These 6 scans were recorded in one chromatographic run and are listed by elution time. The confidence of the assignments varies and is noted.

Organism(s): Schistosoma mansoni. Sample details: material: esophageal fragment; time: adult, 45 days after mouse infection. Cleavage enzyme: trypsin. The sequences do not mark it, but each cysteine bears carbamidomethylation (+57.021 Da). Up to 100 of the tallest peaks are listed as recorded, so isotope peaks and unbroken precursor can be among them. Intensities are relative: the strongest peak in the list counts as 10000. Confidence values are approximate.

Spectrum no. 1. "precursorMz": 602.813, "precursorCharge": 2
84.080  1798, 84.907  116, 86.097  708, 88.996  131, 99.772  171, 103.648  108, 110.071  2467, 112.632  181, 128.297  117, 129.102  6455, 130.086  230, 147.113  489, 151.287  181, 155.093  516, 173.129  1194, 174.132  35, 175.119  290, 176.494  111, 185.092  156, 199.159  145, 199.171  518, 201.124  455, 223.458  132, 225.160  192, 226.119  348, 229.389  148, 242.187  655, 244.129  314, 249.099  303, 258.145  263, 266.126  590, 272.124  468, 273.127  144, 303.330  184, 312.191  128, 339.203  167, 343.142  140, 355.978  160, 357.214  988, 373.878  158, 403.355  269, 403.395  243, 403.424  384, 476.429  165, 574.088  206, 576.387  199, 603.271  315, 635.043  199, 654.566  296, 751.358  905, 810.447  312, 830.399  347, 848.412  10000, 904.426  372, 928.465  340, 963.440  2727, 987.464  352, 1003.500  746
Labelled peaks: y1 +R (175.119), y7 (751.358), y8 +P (848.412), y9 +D (963.440), b2 +IK (242.187), b3 +D (357.214), y8-H2O (830.399), b2-NH3 (225.160), b3-H2O (339.203), int. PS (185.092), int. KD (244.129), int. PSS (272.124), K-NH3 immonium (84.080), L/I immonium (86.097), int. PSS 13C (273.127)
Top hit: IKDPSSTETAR (prob. 90%)
Backbone bonds with an ion: 4 of 10 | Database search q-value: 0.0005 | Source protein: Pre-mRNA-splicing factor SYF2 (G4VCS4) | Protein's organism: Schistosoma mansoni | Order not fixed by the main ion series: I1-K2, S5-A10

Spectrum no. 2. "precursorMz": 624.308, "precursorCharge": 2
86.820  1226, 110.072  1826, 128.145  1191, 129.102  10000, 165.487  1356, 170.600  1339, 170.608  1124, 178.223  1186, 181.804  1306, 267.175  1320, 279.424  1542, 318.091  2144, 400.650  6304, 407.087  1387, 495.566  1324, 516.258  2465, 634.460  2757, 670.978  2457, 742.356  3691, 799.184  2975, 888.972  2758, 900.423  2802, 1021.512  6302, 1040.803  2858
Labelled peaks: b4 (516.258), b6 +PE (742.356), b8 +TG (900.423), y1-H2O (129.102)
Top hit: IMRDPETGNSK (prob. 90%)
Backbone bonds with an ion: 3 of 10 | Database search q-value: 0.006 | Source protein: Splicing factor 3B subunit 4 (G4LZ80) | Protein's organism: Schistosoma mansoni | Order not fixed by the main ion series: I1-D4, P5-E6, T7-G8, N9-K11

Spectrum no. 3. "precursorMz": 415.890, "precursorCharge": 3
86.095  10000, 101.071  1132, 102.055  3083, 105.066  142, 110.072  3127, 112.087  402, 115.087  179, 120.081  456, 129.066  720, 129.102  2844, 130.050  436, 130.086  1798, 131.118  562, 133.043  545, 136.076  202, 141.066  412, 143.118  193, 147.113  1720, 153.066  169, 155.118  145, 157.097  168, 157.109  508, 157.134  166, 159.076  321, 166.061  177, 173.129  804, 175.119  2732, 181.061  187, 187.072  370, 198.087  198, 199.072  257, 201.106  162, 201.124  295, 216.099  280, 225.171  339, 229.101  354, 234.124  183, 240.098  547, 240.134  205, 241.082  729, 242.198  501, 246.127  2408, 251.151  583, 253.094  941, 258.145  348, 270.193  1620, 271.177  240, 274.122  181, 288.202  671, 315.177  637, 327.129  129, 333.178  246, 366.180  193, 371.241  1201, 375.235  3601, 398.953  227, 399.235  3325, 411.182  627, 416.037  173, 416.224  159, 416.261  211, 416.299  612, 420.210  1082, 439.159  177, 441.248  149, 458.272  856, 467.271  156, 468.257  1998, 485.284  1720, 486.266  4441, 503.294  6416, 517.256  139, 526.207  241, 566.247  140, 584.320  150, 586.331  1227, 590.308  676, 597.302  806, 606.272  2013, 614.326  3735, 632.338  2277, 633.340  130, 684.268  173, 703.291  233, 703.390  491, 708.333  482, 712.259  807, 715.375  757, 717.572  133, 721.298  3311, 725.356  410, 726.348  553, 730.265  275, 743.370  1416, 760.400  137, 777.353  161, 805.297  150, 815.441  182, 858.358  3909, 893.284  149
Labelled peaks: y1 +R (175.119), y2 +I (288.202), y3 +S (375.235), y4 +Q (503.294), y5 +E (632.338), y6 +Q (760.400), b2 +RL (270.193), b3 +E (399.235), b4 +S (486.266), b5 +Q (614.326), b6 +E (743.370), y1-H2O (157.109), y2-NH3 (271.177), y4-H2O (485.284), b4-H2O (468.257), b5-NH3 (597.302), b6-H2O (725.356), b6-NH3 (726.348), a2 (242.198), a3 (371.241), a4 (458.272), a5 (586.331), a6 (715.375), int. SI-CO (173.129), int. SQ-H2O (198.087), int. SI (201.124), int. SQ (216.099), L/I immonium (86.095), Q immonium (101.071), E immonium (102.055), R-NH3 immonium (112.087), y5 13C (633.340)
Top hit: RLESQEQSIR (prob. 99%)
Backbone bonds with an ion: 8 of 9 | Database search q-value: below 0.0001 | Source protein: Tropomyosin, putative (G4M1N6) | Protein's organism: Schistosoma mansoni | Order not fixed by the main ion series: R1-L2
Probable second peptide in the scan: ICLHDGESGEK, charge 3, m/z 415.52; its peaks: y1 (147.113), b2 (274.122), y3 (333.178), y4 (420.210), y6 (606.272), y7 (721.298), y8 (858.358)

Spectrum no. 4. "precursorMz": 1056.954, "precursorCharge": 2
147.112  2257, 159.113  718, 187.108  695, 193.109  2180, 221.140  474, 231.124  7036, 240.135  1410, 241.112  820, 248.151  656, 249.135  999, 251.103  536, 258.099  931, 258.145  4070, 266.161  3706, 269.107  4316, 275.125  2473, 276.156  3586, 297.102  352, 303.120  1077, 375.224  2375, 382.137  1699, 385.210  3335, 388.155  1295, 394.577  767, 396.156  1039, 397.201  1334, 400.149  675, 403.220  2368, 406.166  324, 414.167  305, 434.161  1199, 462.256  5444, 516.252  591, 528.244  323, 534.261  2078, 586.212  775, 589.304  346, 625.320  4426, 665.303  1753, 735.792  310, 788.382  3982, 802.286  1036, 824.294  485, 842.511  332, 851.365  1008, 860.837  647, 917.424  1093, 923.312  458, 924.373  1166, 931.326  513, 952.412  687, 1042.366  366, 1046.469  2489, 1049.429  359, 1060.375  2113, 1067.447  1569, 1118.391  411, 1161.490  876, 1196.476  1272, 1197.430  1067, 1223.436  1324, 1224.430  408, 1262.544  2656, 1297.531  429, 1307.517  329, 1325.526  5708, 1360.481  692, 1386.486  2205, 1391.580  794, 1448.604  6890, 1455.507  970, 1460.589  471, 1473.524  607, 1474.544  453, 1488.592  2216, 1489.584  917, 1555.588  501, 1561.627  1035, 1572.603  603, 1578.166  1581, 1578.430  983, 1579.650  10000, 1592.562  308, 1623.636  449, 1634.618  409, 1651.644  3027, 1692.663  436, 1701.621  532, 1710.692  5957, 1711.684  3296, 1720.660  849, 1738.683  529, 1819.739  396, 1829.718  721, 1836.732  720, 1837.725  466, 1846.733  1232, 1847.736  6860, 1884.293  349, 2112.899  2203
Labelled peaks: y1 +K (147.112), y2 +E (276.156), y3 +V (375.224), y4 +S (462.256), y5 +Y (625.320), y6 +Y (788.382), y7 +E (917.424), y8 +E (1046.469), y9 +D (1161.490), y10 +T (1262.544), y11 +E (1391.580), y12 +G (1448.604), y13 +M (1579.650), y14 +M (1710.692), y15 +H (1847.736), y15++ (924.373), b2 +KH (266.161), b3 +H (403.220), b4 +M (534.261), b5 +M (665.303), b7 +GE (851.365), b8 +T (952.412), b9 +D (1067.447), b10 +E (1196.476), b11 +E (1325.526), b12 +Y (1488.592), b13 +Y (1651.644), b14 +S (1738.683), y2-H2O (258.145), y13-H2O (1561.627), y14-H2O (1692.663), b2-H2O (248.151), b2-NH3 (249.135), b3-H2O (385.210), b4-H2O (516.252), b9-H2O (1049.429), b11-H2O (1307.517), b12-H2O++ (735.792), b13-NH3 (1634.618), b14-H2O (1720.660), b14-H2O++ (860.837), b15-H2O (1819.739), a11 (1297.531), a12 (1460.589), prec (2112.899), int. SV-CO (159.113), int. SV (187.108), int. HM-CO (241.112), int. YS (251.103), int. HM (269.107), int. HH (275.125), int. YYS-H2O (396.156), int. HMM (400.149), int. HHM (406.166), int. YYS (414.167), b12 13C (1489.584), y14 13C (1711.684)
Top hit: KHHMMGETDEEYYSVEK (prob. 99%)
Backbone bonds with an ion: 15 of 16 | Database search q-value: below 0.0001 | Order not fixed by the main ion series: K1-H2

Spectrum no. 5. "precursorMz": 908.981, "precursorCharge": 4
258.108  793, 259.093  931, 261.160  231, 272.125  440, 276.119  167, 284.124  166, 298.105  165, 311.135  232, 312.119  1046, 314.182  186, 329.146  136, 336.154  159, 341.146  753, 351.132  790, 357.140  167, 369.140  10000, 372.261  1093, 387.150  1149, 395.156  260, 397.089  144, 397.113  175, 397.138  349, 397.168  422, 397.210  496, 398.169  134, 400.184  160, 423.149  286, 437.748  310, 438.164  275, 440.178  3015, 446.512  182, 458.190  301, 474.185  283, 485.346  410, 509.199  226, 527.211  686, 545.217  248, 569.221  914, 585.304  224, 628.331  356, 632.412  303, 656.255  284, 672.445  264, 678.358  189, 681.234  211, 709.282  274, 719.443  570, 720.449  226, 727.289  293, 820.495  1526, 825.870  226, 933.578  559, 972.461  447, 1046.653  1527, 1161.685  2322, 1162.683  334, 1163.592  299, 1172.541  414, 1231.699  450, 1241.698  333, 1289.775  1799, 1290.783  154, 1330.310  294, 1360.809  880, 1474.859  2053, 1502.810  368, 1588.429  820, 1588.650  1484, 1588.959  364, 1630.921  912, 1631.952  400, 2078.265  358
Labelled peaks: y3 +KPK (372.261), y4 +L (485.346), y5 +F (632.412), y6 +S (719.443), y7 +T (820.495), y8 +L (933.578), y9 +L (1046.653), y10 +D (1161.685), y11 +K (1289.775), y12 +A (1360.809), y13 +N (1474.859), y15 +GV (1630.921), b2 +EE (259.093), b3 +Q (387.150), b4 +A (458.190), b3-H2O (369.140), b4-H2O (440.178), b5-H2O (569.221), int. EQ (258.108), int. FL (261.160), int. AEA (272.125), int. EQA-H2O (311.135), int. NAK (314.182), int. EQA (329.146), int. TSF (336.154), int. QAEA (400.184), y6 13C (720.449), y10 13C (1162.683), y11 13C (1290.783)
Top hit: EEQAEADGTAEAEKVAFLLGVNAKDLLTSFLKPK (prob. 90%)
Backbone bonds with an ion: 15 of 33 | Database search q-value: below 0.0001 | Order not fixed by the main ion series: E5-L19, G20-V21, K32-K34

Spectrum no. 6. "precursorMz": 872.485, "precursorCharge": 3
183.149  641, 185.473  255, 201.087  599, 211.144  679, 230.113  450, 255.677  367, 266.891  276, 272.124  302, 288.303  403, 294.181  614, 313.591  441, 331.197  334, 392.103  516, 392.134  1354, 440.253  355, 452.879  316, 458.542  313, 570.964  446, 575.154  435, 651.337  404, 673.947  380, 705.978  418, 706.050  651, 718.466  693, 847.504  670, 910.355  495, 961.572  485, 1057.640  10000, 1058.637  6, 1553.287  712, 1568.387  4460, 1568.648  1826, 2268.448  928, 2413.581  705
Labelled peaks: y6 (718.466), y7 +E (847.504), y9 +PL (1057.640), b2 +AE (201.087), int. PITQ (440.253), y9 13C (1058.637)
Top hit: AELATDEYLPITQLPLEGFILLR (prob. 60%)